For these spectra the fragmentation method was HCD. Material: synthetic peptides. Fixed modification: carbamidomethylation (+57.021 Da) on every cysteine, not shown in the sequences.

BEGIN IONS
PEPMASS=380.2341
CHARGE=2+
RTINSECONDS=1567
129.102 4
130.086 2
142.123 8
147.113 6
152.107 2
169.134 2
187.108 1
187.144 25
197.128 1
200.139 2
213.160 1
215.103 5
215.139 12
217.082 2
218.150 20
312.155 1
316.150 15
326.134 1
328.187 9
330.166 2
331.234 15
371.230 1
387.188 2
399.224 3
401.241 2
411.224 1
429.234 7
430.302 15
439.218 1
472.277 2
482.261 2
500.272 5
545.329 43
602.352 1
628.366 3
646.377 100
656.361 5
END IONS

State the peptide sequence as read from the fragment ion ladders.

The precursor ion (m/z 380.2341, charge 2+) has a neutral mass of 758.454 Da.

y-ion series, C-terminus onward, starting at 19.018 (water plus a proton):
y1 147.113: +128.095 = K
y2 218.150: +71.037 = A
y3 331.234: +113.084 = L/I
y4 430.302: +99.068 = V
y5 545.329: +115.027 = D
y6 646.377: +101.048 = T
Between the last y ion and the whole peptide (MH+): 113.08 = L/I

b series read N-terminus first; origin at a proton (1.007):
b2 215.139: +214.132 = perhaps L/I + T (order unknown)
b3 330.166: +115.027 = D
b4 429.234: +99.068 = V
Last b ion to MH+ minus water: 312.22 = a gap consistent with R + R

Answer: the peptide is ITDVLAK, with calculated mass 758.454 Da. Caveat: nothing in these steps tells L from I.

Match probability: 99%
Fragment assignments: 129.102 (y1-18), 130.086 (y1-17), 147.113 (y1), 187.108 (internal DV-28), 187.144 (a2), 197.128 (b2-18), 200.139 (y2-18), 213.160 (internal VL), 215.103 (internal DV), 215.139 (b2), 217.082 (internal TD), 218.150 (y2), 312.155 (b3-18), 316.150 (internal TDV), 328.187 (internal DVL), 330.166 (b3), 331.234 (y3), 371.230 (parent-18^2), 399.224 (internal DVLA), 401.241 (a4), 411.224 (b4-18), 429.234 (b4), 430.302 (y4), 545.329 (y5), 628.366 (y6-18), 646.377 (y6)